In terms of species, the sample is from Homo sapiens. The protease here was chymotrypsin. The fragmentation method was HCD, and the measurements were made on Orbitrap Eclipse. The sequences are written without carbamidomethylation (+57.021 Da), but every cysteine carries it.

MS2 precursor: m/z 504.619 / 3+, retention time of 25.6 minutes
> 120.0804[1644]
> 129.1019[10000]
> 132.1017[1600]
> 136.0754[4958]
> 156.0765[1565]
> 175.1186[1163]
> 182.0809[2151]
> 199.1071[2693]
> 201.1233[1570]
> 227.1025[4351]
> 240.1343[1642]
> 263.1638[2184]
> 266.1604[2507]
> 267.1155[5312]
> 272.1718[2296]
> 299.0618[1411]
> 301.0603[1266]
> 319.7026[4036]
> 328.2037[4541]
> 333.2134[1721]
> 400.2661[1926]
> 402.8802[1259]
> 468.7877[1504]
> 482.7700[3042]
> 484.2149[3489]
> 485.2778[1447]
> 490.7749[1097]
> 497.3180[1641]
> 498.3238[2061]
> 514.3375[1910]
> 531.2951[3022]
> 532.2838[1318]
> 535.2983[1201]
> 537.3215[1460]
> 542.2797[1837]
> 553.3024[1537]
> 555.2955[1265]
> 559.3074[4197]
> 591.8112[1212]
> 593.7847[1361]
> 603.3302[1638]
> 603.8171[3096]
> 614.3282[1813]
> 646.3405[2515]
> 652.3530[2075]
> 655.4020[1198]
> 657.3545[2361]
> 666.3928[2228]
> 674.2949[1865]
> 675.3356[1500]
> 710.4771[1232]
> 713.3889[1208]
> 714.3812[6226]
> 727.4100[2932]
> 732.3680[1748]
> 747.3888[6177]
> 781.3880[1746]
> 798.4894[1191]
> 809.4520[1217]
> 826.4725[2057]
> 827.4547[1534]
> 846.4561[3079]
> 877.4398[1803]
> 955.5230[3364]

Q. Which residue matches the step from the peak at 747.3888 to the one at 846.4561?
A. The gap amounts to 99.0673; the matching residue is valine (V) at residue mass 99.0684.

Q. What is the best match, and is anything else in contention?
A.
- HKTSVIVTSPESVK, probability 99%

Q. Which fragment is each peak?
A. 129.1019: y1-H2O, 266.1604: b2, 333.2134: y3, 535.2983: b5-H2O, 542.2797: y5-NH3, 559.3074: y5, 646.3405: y6, 666.3928: b6, 747.3888: y7, 846.4561: y8

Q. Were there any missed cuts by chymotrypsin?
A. None.

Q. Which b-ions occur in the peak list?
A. b2 and b6.

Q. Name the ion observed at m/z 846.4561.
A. m/z 846.4561 is assigned as y8, that is, the last 8 residues (VTSPESVK), charge 1+.

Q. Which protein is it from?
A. Cholesterol 24-hydroxylase (CYP46A1, Q9Y6A2), residues 81 to 94.